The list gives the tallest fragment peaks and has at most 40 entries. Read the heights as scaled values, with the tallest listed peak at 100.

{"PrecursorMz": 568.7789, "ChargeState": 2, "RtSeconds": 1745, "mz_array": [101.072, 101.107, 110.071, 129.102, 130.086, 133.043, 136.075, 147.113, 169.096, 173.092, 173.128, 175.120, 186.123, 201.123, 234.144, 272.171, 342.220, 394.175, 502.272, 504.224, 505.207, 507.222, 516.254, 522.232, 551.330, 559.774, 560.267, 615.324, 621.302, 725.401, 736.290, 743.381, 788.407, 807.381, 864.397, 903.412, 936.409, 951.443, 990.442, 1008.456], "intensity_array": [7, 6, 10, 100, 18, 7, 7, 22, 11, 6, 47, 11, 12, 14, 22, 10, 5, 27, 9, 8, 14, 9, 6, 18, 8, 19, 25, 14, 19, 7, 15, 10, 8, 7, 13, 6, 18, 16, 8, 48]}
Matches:
* KGSGWVQC(+57.02)SK (99%)
Precursor mass error: -1.0 ppm | Protein: Disintegrin and metalloproteinase domain-containing protein 11 (Adam11, Q9R1V4) | Location: 588-597 | Residues the ladder does not order: none
Assignments: 129.10: y(1)-H2O, 1008.46: y(9), 394.18: y(3), 560.27: p-NH3²⁺, 234.14: y(2), 147.11: y(1), 559.77: p-H2O²⁺, 621.30: y(5), 522.23: y(4), 130.09: y(1)-NH3, 615.32: b(6), 505.21: y(4)-NH3, 864.40: y(7), 186.12: b(2), 169.10: b(2)-NH3, 743.38: b(7), 990.44: b(9), 504.22: y(4)-H2O, 133.04: Imm-C(cam), 807.38: y(6), 101.07: Imm-Q, 516.25: b(5), 101.11: a(1), 903.41: b(8)

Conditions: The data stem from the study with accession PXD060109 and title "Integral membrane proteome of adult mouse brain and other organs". The sample originates from Mus musculus. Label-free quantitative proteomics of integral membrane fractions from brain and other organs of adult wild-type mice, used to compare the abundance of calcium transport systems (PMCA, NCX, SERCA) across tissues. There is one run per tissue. Sample details: genotype: wild type; material: forebrain; extract: integral membrane fraction (carbonate-extracted); time: adult. Digested with trypsin.